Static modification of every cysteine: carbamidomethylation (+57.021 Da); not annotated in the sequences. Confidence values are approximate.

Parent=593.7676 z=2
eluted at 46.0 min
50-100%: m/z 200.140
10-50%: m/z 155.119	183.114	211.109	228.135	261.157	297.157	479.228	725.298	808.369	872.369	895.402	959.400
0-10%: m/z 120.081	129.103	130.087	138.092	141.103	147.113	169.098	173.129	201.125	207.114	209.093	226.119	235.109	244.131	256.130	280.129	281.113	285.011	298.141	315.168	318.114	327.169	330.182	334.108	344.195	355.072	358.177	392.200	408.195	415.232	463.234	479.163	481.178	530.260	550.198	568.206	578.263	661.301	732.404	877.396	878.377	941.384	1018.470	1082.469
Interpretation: NLSFM[Oxidation]DAMNK
Assignment confidence: 0.95
Mods: oxidation on M5; Chemical formula: C49H79N13O17S2; Calculated mass: 1185.5158 Da; Share of listed intensity explained: 77%; Protein: DBH-like monooxygenase protein 1 (MOXD1, Q6UVY6); Protein positions: 517-526; Order not shown by the fragments: N1-L2
Labelled peaks:
  147.113 y1
  261.157 y2
  392.200 y3
  463.234 y4
  578.263 y5
  725.298 y6
  872.369 y7
  959.400 y8
  228.135 b2
  315.168 b3
  129.103 y1-H2O
  130.087 y1-NH3
  244.131 y2-NH3
  661.301 y6-CH4SO
  808.369 y7-CH4SO
  895.402 y8-CH4SO
  941.384 y8-H2O
  211.109 b2-NH3
  297.157 b3-H2O
  298.141 b3-NH3
  200.140 a2
  173.129 internal LS-CO
  183.114 internal LS-H2O
  201.125 internal LS
  207.114 internal SF-CO
  235.109 internal SF
  318.114 internal DAM
  334.108 internal M[Oxidation]DA
  481.178 internal FM[Oxidation]DA
  120.081 imm F

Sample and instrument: The material is from Homo sapiens. Cleavage enzyme: trypsin. Ion dissociation was performed by HCD.